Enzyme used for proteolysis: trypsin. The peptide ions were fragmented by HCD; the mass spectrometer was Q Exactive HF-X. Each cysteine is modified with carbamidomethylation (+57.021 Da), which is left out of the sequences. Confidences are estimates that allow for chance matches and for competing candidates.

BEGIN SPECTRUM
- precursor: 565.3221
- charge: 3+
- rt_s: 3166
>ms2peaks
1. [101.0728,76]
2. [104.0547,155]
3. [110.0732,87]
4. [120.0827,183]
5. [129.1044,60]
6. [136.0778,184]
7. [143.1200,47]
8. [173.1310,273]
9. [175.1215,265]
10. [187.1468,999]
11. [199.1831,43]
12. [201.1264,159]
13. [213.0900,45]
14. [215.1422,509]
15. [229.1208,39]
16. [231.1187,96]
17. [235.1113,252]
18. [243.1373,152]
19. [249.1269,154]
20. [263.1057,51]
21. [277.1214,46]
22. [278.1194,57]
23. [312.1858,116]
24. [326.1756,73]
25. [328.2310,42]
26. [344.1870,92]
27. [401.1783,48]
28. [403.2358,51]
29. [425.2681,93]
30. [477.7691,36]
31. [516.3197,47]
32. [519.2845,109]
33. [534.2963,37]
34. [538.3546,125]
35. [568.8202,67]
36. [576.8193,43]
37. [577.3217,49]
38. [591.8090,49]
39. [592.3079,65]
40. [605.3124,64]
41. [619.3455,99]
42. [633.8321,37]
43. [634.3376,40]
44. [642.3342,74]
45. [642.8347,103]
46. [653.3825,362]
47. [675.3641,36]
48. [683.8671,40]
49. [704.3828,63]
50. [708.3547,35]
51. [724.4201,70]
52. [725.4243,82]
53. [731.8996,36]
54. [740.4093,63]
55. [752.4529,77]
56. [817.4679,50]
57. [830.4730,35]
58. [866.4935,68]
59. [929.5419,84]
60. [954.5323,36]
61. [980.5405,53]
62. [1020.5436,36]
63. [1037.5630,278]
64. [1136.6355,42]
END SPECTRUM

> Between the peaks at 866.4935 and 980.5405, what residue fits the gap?
The residue matching the gap of 114.0470 is asparagine (N), residue mass 114.0429.

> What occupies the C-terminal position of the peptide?
It is arginine (R).

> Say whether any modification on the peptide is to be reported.
No modification to report.

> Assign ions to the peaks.
175.1215 → y1+
312.1858 → y2+
425.2681 → y3+
538.3546 → y4+
653.3825 → y5+
752.4529 → y6+
866.4935 → y7+
980.5405 → y8+
1037.5630 → y9+
519.2845 → y9++
1136.6355 → y10+
568.8202 → y10++
619.3455 → y11++
683.8671 → y12++
740.4093 → y13++
215.1422 → b2+
328.2310 → b3+
1020.5436 → y9-NH3+
731.8996 → y13-NH3++
187.1468 → a2+
173.1310 → int(TV-CO)
201.1264 → int(TV)
229.1208 → int(DL)
243.1373 → int(LE)
326.1756 → int(LET-H2O)
344.1870 → int(LET)
110.0732 → imm H

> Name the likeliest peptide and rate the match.
TLLETVGNNVDLLHR
How sure: 0.99

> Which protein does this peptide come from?
Oligopeptidase F (pepF, A0A1D2KUE0, Brochothrix thermosphacta), residues 272 to 286.

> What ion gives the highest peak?
The m/z 187.1468 peak is a2+, meaning the first 2 residues (TL), charge 1+, minus CO.

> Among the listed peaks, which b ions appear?
b2 and b3.